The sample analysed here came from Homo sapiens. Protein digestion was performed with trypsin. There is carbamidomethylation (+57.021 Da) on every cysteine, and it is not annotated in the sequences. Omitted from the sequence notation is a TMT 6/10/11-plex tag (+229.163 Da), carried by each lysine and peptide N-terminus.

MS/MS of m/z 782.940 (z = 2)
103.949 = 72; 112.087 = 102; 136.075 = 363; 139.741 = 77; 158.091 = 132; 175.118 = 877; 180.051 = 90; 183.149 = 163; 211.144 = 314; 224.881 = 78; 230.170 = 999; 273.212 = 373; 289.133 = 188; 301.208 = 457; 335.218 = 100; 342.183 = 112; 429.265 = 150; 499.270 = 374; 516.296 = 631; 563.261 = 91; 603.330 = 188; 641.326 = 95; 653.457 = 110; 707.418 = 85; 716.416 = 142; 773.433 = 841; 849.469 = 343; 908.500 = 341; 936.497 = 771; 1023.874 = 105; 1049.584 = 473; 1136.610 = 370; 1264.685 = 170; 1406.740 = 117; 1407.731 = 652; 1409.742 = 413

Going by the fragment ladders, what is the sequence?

Precursor m/z 782.940 at 2+ works out to 1563.865 Da neutral mass.

From the C-terminus, the y series, with water plus one proton (19.018) as its origin:
y1 175.118: +156.100 = R
y? 849.469: +674.351 = an open gap
y? 1136.610: +287.141 = a gap, perhaps M + R, or T + W
y? 1264.685: +128.075 = Q
Gap between the last y ion and the whole peptide (MH+): 300.19 = A with the terminal +229.16

b ions, from the N-terminus, starting at a proton (1.007):
b1 301.208: +300.201 = A with the terminal +229.16
b2 429.265: +128.057 = Q
b3 516.296: +87.031 = S
b4 603.330: +87.034 = S
b5 716.416: +113.086 = L/I
b6 773.433: +57.017 = G
b7 936.497: +163.064 = Y
b8 1049.584: +113.087 = L/I

Given the precursor mass, the b ion at 1049.584 and the y ion at 175.118 break bonds that are 341.18 apart: an open gap

These singly charged ions give only part of the sequence: AQSSLGYL[341.18 Da]R. L is written for L/I.

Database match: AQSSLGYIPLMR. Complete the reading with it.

PLM accounts for the 341.18 gap (calc. 341.177).
Calculated mass 1563.865 Da; observed 1563.865 Da.

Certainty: 99%
Marked peaks: 112.09 is Imm-R-NH3, 136.08 is Imm-Y, 158.09 is y1-NH3, 175.12 is y1, 183.15 is int(IP-CO), 211.14 is int(IP), 230.17 is cleaved tag, 273.21 is a1, 289.13 is y2-NH3, 301.21 is b1, 342.18 is int(PLM), 429.27 is b2, 499.27 is b3-NH3, 516.30 is b3, 603.33 is b4, 716.42 is b5, 773.43 is b6, 849.47 is y7, 908.50 is a7, 936.50 is b7, 1049.58 is b8, 1136.61 is y10, 1264.69 is y11